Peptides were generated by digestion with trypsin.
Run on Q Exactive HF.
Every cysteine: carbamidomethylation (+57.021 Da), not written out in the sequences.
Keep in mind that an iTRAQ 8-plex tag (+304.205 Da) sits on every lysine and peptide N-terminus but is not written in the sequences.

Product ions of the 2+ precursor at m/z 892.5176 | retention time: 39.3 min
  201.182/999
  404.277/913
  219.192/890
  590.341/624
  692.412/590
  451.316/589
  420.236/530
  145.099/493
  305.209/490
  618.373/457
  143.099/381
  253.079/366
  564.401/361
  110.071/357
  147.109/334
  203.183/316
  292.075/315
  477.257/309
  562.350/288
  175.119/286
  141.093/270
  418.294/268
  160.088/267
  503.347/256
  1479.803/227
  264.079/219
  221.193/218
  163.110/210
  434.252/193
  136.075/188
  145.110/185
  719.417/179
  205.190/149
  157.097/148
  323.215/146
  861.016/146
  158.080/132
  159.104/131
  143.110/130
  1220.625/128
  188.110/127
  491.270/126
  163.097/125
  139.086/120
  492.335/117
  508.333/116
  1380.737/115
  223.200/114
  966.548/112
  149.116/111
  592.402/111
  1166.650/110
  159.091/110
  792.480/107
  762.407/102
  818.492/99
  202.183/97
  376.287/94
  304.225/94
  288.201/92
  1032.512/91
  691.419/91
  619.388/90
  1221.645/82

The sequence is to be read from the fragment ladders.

Taking the precursor at m/z 892.5176 with its charge of 2+, we get a neutral mass of 1783.021 Da.

We read the y series from the C-terminus, starting from water plus a proton (19.018):
y1 451.316: +432.298 = K(+304.21)
y2 564.401: +113.085 = L/I
y? 966.548: +402.147 = an unread stretch
y? 1166.650: +200.102 = possibly L/I + S, or T + V (order not shown)
y? 1380.737: +214.087 = possibly D + V (order not shown)
Subtract the last y ion from the whole peptide (MH+): 403.29 = V with the terminal +304.21

b series, N-terminal residue first, counted from a proton (1.007):
b1 404.277: +403.270 = V with the terminal +304.21
b2 503.347: +99.070 = V
b3 618.373: +115.026 = D
b4 719.417: +101.044 = T
b5 818.492: +99.075 = V
b? 1220.625: +402.133 = an unread stretch
What is left from the last b ion to MH+ less water: 545.39 = possibly K(+304.21) + L/I (order not shown)

Reading, N- to C-terminus: VVDTV<gap 402.133>LK (unresolved stretches are given as masses). L is written for L/I.

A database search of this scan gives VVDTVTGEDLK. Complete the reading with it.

Gap 402.133 -> TGED (402.139)
Its calculated mass is 1783.019 Da, and the precursor gives 1783.021.

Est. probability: 99%
Marked peaks: 451.316 [y1], 564.401 [y2], 966.548 [y6], 1166.650 [y8], 1380.737 [y10], 404.277 [b1], 503.347 [b2], 618.373 [b3], 719.417 [b4], 818.492 [b5], 1220.625 [b9], 376.287 [a1], 305.209 [cleaved tag]